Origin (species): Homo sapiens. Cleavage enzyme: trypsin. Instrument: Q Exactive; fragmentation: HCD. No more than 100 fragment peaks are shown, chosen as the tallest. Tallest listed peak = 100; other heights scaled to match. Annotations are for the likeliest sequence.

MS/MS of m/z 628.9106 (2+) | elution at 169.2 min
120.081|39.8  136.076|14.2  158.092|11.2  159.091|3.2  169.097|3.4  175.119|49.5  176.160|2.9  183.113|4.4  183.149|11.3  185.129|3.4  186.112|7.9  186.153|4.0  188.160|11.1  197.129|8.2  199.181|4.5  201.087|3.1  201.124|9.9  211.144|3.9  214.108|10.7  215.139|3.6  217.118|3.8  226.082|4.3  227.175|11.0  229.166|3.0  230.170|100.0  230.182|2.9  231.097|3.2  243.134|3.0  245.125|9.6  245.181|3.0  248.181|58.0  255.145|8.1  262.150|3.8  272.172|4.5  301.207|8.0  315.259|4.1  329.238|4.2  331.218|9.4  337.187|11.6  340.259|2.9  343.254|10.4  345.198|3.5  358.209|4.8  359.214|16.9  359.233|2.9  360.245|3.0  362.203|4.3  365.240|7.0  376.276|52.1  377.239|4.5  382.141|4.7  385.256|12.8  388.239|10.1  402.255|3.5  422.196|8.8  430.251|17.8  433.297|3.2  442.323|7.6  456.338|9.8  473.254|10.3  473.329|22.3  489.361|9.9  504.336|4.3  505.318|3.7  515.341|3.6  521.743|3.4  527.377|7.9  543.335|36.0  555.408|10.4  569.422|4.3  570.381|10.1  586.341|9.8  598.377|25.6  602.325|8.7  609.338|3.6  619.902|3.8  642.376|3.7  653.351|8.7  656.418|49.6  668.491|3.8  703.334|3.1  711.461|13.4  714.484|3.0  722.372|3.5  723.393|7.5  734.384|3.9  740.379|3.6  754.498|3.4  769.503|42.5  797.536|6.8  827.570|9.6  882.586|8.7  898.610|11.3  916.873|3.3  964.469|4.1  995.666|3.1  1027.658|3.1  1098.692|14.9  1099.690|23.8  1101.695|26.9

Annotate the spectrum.
| m/z | ion |
|---|---|
| 175.119 | y(1)+ |
| 262.150 | y(2)+ |
| 301.207 | y(5)++ |
| 714.484 | y(6)+ |
| 827.570 | y(7)+ |
| 898.610 | y(8)+ |
| 359.214 | b(1)+ |
| 430.251 | b(2)+ |
| 543.335 | b(3)+ |
| 656.418 | b(4)+ |
| 769.503 | b(5)+ |
| 882.586 | b(6)+ |
| 995.666 | b(7)+ |
| 158.092 | y(1)-NH3+ |
| 245.125 | y(2)-NH3+ |
| 358.209 | y(3)-NH3+ |
| 331.218 | a(1)+ |
| 402.255 | a(2)+ |
| 515.341 | a(3)+ |
| 619.902 | parent-H2O++ |
| 340.259 | int. LIL |
| 230.170 | whole tag |

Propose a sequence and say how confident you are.
(+229.16)-EALILILSR, near certain

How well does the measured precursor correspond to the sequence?
Against the calculated m/z of 628.9106, the error is 0.0 ppm.

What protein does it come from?
Ninein (NIN, Q8N4C6), residues 69 to 77.

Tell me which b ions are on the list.
b1, b2, b3, b4, b5, b6 and b7.

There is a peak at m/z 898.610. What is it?
Ion y(8)+ is the peak at m/z 898.610: the last 8 residues (ALILILSR), charge 1+.